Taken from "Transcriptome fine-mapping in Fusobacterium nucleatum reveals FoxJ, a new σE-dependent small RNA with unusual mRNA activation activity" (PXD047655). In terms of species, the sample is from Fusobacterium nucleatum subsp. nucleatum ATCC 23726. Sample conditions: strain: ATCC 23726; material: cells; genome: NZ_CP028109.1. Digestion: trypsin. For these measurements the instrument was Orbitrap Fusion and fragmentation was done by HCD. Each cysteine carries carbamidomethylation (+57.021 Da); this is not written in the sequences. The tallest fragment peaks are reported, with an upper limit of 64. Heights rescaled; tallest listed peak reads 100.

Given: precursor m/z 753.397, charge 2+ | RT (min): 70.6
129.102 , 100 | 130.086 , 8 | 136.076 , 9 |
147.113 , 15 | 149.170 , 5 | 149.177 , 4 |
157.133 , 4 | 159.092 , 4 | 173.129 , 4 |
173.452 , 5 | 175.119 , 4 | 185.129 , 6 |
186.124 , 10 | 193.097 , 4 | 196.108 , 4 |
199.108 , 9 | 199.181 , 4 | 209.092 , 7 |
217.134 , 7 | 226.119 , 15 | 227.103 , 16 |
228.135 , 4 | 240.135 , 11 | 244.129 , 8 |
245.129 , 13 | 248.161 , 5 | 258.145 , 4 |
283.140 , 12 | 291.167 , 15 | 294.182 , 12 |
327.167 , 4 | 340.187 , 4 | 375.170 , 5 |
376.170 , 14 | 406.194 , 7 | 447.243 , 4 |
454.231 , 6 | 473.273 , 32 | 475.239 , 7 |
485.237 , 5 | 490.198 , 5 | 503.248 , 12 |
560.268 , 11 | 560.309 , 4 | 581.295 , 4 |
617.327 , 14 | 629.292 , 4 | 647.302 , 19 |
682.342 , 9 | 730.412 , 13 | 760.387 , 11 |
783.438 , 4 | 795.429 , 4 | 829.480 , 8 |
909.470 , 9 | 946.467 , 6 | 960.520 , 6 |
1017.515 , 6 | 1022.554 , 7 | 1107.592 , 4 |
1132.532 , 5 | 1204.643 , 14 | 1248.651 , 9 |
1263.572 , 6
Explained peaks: 147.113 -> y(1); 294.182 -> y(2); 581.295 -> y(5); 682.342 -> y(6); 795.429 -> y(7); 909.470 -> y(8); 1022.554 -> y(9); 1248.651 -> y(11); 258.145 -> b(2); 129.102 -> y(1)-H2O; 130.086 -> y(1)-NH3; 240.135 -> b(2)-H2O
Ranking: {"KEPEINITATDFK": 0.99}
Modifications: none; Intensity explained: 31%; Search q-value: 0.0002; From protein: Uncharacterized protein (HMPREF0397_0940, D5RCK5); Position in protein: 50-62; Protein's organism: Fusobacterium nucleatum; Observed mass: 1504.779 Da; Order taken from the database: K1-E2, P3-E4, A9-D11
Likely also present: DGKPFMVLGSPGATK (2+), giving 248.161 -> y(2); 473.273 -> y(5); 560.309 -> y(6); 617.327 -> y(7); 730.412 -> y(8); 829.480 -> y(9); 960.520 -> y(10); 1107.592 -> y(11); 1204.643 -> y(12)